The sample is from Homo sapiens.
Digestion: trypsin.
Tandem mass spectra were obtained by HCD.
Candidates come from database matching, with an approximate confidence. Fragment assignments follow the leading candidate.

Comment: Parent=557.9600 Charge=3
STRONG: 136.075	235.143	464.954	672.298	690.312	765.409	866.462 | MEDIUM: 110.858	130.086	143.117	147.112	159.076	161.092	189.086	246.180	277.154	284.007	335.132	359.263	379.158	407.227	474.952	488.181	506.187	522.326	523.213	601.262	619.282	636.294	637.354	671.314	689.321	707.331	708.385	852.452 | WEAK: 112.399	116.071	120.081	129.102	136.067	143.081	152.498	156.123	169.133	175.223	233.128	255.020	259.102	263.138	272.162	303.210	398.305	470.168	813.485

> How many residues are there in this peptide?
Peptide length = 16 residues.

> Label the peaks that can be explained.
147.112 y1 +K; 246.180 y2 +V; 359.263 y3 +I; 522.326 y4 +Y; 637.354 y5 +D; 708.385 y6 +A; 765.409 y7 +G; 866.462 y8 +T; 189.086 b2 +TS; 523.213 b5 +GNY; 636.294 b6 +L; 707.331 b7 +A; 129.102 y1-H2O; 130.086 y1-NH3; 506.187 b5-NH3; 689.321 b7-H2O; 690.312 b7-NH3; 161.092 a2; 159.076 int TG; 259.102 int SGN; 272.162 int AVT; 277.154 int YL; 335.132 int GNY; 136.075 Imm-Y

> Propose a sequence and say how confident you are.
TSGNYLAVTGADYIVK (very likely)

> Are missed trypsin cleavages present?
No, none.